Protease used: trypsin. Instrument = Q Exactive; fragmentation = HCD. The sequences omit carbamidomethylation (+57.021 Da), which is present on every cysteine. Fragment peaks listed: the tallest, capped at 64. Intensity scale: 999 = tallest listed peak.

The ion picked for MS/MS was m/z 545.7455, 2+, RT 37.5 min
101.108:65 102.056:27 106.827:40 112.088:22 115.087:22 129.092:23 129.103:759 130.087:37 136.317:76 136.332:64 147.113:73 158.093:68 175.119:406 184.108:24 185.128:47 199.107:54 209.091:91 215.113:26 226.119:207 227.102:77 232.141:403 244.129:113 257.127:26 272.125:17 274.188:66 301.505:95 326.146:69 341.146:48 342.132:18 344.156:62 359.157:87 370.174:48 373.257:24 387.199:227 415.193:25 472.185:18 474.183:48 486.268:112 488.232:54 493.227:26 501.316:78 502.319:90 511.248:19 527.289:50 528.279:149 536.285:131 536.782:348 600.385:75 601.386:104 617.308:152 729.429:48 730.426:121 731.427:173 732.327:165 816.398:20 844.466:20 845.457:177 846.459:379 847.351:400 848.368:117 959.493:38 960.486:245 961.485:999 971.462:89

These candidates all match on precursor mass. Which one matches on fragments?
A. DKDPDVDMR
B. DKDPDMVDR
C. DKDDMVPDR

DKDDMVPDR, labeled C.

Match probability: 0.99
Annotation:
101.108 immonium K
112.088 immonium R-NH3
158.093 y1-NH3
175.119 y1
226.119 b2-H2O
227.102 b2-NH3
244.129 b2
341.146 b3-H2O
342.132 b3-NH3
359.157 b3
370.174 y3-NH3
387.199 y3
474.183 b4
486.268 y4
488.232 y8²⁺
617.308 y5
Probable co-eluting peptide: KDDEVQVVR/2 at m/z 544.29, with y2 274.188, y3 373.257, y4 501.316, y5 600.385, y6 729.429